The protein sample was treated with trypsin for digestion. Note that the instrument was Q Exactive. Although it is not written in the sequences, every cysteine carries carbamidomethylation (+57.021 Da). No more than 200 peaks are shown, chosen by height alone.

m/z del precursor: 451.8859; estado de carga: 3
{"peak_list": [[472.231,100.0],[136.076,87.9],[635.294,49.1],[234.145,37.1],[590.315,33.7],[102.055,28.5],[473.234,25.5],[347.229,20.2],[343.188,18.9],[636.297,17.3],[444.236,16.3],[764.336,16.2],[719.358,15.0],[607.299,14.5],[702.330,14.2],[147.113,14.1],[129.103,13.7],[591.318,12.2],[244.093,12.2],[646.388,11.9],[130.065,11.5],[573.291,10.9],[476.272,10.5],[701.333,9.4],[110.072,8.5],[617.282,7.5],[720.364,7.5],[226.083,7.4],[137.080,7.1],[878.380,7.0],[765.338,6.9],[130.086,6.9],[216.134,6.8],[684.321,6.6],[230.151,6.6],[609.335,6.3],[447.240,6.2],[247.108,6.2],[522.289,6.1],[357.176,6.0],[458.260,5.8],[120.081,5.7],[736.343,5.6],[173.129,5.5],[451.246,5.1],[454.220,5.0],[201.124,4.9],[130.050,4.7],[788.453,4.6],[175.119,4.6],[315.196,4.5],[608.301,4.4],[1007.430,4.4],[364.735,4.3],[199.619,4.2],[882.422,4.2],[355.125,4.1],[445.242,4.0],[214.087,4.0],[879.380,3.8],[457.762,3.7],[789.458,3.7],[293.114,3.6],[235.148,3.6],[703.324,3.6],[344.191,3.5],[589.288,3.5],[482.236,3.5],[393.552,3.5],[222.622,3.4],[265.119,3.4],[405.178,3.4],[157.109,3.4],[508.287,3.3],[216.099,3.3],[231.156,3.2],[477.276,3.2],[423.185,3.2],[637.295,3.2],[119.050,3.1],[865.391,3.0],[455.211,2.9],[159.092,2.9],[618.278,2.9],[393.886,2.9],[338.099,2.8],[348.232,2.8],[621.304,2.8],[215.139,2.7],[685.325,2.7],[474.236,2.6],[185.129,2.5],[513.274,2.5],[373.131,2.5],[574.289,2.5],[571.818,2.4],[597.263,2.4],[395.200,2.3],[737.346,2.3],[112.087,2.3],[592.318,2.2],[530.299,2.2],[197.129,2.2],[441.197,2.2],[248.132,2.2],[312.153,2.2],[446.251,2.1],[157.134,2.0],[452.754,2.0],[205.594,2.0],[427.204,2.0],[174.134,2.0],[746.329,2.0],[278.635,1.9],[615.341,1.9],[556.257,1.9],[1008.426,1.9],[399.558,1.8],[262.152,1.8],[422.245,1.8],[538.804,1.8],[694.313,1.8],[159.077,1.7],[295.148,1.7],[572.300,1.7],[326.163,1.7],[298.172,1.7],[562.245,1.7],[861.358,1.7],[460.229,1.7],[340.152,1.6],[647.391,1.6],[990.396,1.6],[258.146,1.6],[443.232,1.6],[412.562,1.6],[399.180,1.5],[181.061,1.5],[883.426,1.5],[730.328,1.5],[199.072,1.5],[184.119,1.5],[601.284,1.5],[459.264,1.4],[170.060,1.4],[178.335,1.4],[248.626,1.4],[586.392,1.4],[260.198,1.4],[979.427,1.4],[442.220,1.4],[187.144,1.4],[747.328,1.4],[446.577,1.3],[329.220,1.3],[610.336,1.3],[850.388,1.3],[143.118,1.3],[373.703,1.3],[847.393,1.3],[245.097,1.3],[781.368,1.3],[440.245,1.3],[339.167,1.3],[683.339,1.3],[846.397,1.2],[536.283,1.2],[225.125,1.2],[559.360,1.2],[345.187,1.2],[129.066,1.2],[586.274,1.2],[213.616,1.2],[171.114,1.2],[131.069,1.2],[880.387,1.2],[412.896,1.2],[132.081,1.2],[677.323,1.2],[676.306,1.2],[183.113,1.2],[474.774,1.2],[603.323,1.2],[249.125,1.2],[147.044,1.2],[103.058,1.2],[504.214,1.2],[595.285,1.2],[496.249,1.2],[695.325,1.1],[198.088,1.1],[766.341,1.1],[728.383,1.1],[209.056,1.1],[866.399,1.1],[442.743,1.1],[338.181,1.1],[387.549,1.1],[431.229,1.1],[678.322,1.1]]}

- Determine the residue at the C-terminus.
  Lysine (K)

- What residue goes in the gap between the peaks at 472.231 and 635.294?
  The gap comes to 163.063. The residue that fits is tyrosine (Y), residue mass 163.063.

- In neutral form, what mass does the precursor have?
  1352.636 Da, from (m/z − 1.00728) × 3.

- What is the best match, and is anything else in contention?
  1) RWEYENELSK [99%]

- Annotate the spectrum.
  147.113 is y1; 234.145 is y2; 347.229 is y3; 476.272 is y4; 590.315 is y5; 719.358 is y6; 882.422 is y7; 343.188 is b2; 472.231 is b3; 635.294 is b4; 764.336 is b5; 878.380 is b6; 1007.430 is b7; 504.214 is b7^2; 129.103 is y1-H2O; 130.086 is y1-NH3; 216.134 is y2-H2O; 329.220 is y3-H2O; 458.260 is y4-H2O; 572.300 is y5-H2O; 573.291 is y5-NH3; 702.330 is y6-NH3; 865.391 is y7-NH3; 326.163 is b2-NH3; 454.220 is b3-H2O; 617.282 is b4-H2O; 746.329 is b5-H2O; 861.358 is b6-NH3; 990.396 is b7-NH3; 315.196 is a2; 444.236 is a3; 607.299 is a4; 736.343 is a5; 850.388 is a6; 979.427 is a7; 677.323 is precursor^2; 173.129 is int LS-CO; 183.113 is int LS-H2O; 201.124 is int LS; 216.099 is int EN-CO; 226.083 is int EN-H2O; 244.093 is int EN; 265.119 is int EY-CO; 293.114 is int EY; 339.167 is int NEL-H2O; 357.176 is int NEL; 102.055 is Imm-E; 112.087 is Imm-R-NH3; 136.076 is Imm-Y; 159.092 is Imm-W; 103.058 is Imm-E isotope; 137.080 is Imm-Y isotope; 235.148 is y2 isotope; 245.097 is int EN isotope; 344.191 is b2 isotope; 348.232 is y3 isotope; 445.242 is a3 isotope; 459.264 is y4-H2O isotope; 473.234 is b3 isotope; 474.236 is b3 2nd isotope; 477.276 is y4 isotope; 591.318 is y5 isotope; 592.318 is y5 2nd isotope; 608.301 is a4 isotope; 636.297 is b4 isotope; 637.295 is b4 2nd isotope; 720.364 is y6 isotope; 737.346 is a5 isotope; 747.328 is b5-H2O isotope; 765.338 is b5 isotope; 766.341 is b5 2nd isotope; 866.399 is y7-NH3 isotope; 879.380 is b6 isotope; 880.387 is b6 2nd isotope; 883.426 is y7 isotope; 1008.426 is b7 isotope

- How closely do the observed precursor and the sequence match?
  Calculated m/z 451.8860 implies an error of -0.2 ppm.